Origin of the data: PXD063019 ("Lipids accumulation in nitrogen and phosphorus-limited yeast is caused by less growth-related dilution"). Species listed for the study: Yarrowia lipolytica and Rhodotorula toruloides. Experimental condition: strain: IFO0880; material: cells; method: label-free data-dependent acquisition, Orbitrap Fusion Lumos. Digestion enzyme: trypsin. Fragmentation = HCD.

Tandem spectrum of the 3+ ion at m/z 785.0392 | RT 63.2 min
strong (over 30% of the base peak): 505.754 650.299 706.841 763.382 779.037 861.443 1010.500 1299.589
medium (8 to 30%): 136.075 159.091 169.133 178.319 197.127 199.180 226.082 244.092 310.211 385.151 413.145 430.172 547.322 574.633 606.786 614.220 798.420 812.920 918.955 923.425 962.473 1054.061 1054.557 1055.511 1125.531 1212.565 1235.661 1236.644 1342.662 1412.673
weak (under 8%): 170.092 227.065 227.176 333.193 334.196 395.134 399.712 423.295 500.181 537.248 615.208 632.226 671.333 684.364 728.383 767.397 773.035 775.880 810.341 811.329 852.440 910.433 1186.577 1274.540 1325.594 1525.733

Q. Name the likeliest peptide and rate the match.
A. QDWSDPVLISSDPDNHSLTAR (0.99)

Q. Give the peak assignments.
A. 159.091 Imm-W | 169.133 int PV-CO | 197.127 int PV | 199.180 int LI-CO | 226.082 b2-H2O | 227.065 b2-NH3 | 227.176 int LI | 244.092 b2 | 310.211 int PVL | 399.712 y7²⁺ | 413.145 b3-NH3 | 423.295 int PVLI | 430.172 b3 | 500.181 b4-NH3 | 505.754 y9²⁺ | 547.322 y5 | 606.786 y11²⁺ | 614.220 b5-H2O | 615.208 b5-NH3 | 632.226 b5 | 650.299 y12²⁺ | 706.841 y13²⁺ | 763.382 y14²⁺ | 779.037 precursor-H2O³⁺ | 798.420 y7 | 810.341 b7-H2O | 811.329 b7-NH3 | 812.920 y15²⁺ | 852.440 y16-H2O²⁺ | 861.443 y16²⁺ | 918.955 y17²⁺ | 923.425 b8-H2O | 962.473 y18²⁺ | 1010.500 y9 | 1055.511 y19²⁺ | 1125.531 y10 | 1212.565 y11 | 1299.589 y12 | 1325.594 b12-H2O | 1412.673 y13